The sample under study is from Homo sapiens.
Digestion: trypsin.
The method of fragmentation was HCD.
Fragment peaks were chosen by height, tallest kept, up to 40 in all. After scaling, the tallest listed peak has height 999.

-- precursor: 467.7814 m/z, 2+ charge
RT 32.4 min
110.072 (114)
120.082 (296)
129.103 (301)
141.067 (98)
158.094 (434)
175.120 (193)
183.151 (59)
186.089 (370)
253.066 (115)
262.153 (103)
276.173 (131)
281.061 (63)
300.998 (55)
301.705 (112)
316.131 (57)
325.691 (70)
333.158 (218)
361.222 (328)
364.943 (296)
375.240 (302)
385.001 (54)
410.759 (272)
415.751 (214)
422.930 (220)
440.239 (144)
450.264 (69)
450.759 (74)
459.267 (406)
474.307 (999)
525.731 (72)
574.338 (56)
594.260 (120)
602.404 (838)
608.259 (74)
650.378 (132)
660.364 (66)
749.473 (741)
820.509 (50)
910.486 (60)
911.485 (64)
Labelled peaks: y1 at 175.12, y2 at 262.15, y3 at 361.22, y4 at 474.31, y5 at 602.40, y5^2 at 301.71, y6 at 749.47, y6^2 at 375.24, y7 at 820.51, y7^2 at 410.76, b2 at 186.09, b3 at 333.16, b5 at 574.34, b3-NH3 at 316.13, a2 at 158.09, parent-NH3^2 at 459.27, internal FK at 276.17, immonium F at 120.08
First choice: NAFKLVSR (99%)
Chemical formula: C42H71N13O11; Calculated monoisotopic mass: 933.5396 Da; Mass error: +9.2 ppm; Share of listed intensity explained: 70%; Cleavages seen: 7 of 7; Organism: Homo sapiens; Neutral mass: 933.548 Da